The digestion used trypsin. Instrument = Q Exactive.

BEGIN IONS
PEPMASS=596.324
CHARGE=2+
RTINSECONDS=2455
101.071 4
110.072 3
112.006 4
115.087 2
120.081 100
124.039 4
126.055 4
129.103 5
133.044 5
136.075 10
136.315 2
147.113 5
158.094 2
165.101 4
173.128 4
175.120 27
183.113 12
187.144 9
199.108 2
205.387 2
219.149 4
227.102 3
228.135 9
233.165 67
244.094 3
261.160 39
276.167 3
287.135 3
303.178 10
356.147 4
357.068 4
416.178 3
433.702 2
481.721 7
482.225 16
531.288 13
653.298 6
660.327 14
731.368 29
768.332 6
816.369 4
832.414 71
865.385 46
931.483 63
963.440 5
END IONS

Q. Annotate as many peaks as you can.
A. 175.120 = y1 +R; 531.288 = y4 +NIE; 660.327 = y5 +E; 731.368 = y6 +A; 832.414 = y7 +T; 931.483 = y8 +V; 261.160 = b2 +LF; 158.094 = y1-NH3; 287.135 = y2-NH3; 233.165 = a2; 228.135 = internal NI; 244.094 = internal EN; 416.178 = internal TAEN; 120.081 = immonium F

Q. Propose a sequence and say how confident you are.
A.
- LFVTAENIER	very high

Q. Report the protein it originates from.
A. DUF4954 domain-containing protein (TPE_1461, S6A3Y7, Treponema pedis), residues 516 to 525.

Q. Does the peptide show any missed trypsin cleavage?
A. No site was missed.